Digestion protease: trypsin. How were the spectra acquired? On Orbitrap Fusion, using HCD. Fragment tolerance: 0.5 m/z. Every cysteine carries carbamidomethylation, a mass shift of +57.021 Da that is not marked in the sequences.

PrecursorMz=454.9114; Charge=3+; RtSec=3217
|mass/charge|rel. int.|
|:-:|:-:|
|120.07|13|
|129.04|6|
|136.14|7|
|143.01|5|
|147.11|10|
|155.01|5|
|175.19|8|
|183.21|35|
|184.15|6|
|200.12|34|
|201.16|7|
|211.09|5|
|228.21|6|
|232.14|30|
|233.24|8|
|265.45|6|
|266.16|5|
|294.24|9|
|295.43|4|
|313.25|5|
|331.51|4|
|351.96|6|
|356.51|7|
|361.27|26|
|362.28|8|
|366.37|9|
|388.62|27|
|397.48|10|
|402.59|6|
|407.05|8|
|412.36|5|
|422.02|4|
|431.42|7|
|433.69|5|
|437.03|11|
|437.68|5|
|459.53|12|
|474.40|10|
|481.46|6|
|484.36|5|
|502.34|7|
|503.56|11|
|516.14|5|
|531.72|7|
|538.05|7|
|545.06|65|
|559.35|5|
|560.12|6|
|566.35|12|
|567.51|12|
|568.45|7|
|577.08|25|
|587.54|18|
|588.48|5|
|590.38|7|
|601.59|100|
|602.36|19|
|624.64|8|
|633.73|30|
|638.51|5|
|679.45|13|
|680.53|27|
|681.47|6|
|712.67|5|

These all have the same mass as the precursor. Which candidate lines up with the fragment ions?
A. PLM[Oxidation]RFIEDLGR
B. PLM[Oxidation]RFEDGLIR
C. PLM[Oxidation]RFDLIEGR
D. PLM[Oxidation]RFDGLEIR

Which one? C, PLM[Oxidation]RFDLIEGR. The counts of b and y ions that match are 10 for A, 10 for B, 14 for C and 12 for D.

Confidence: near certain, 99%
Fragment annotation: y1 (175.19) | y2 (232.14) | y3 (361.27) | y4 (474.40) | y5 (587.54) | y5++ (294.24) | y6++ (351.96) | y8++ (503.56) | y9++ (577.08) | y10++ (633.73) | b2 (211.09) | b6++ (388.62) | b9++ (566.35) | a2 (183.21) | imm(F) (120.07) | y3 13C (362.28) | y5 13C (588.48)